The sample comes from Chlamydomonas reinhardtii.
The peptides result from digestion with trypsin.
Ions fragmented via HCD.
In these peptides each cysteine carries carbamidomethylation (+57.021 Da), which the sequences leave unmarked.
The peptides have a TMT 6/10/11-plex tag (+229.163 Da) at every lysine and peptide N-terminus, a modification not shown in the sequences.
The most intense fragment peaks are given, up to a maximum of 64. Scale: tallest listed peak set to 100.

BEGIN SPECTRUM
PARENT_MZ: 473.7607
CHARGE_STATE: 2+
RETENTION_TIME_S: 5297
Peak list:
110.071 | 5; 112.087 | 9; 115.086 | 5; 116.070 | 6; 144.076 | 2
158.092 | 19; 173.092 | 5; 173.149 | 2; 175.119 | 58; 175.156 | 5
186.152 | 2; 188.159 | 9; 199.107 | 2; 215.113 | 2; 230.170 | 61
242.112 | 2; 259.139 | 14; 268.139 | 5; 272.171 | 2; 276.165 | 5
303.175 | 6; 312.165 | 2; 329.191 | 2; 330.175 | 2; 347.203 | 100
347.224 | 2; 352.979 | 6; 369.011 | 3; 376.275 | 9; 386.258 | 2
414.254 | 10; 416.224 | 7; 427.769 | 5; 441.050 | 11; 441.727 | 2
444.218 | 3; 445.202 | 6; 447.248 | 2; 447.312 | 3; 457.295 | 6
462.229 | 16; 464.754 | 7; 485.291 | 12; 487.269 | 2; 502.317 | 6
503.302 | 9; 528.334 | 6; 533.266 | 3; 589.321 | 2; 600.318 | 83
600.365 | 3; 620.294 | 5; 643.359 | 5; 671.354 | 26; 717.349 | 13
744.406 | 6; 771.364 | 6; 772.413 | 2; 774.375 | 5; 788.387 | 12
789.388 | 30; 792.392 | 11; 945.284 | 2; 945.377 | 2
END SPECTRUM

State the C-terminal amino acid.
Arginine, written R.

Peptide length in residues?
Its length is 7 residues.

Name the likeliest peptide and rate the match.
PSADATR
Reliability: 0.99

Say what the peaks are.
175.119: y1
276.165: y2
347.203: y3
462.229: y4
533.266: y5
620.294: y6
414.254: b2
485.291: b3
600.318: b4
671.354: b5
158.092: y1-NH3
259.139: y2-NH3
329.191: y3-H2O
330.175: y3-NH3
444.218: y4-H2O
445.202: y4-NH3
386.258: a2
457.295: a3
643.359: a5
464.754: parent-H2O 2+
173.092: int(AT)
112.087: imm(R-NH3)
230.170: whole tag

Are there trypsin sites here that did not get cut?
The peptide contains none.

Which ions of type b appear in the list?
b2, b3, b4 and b5.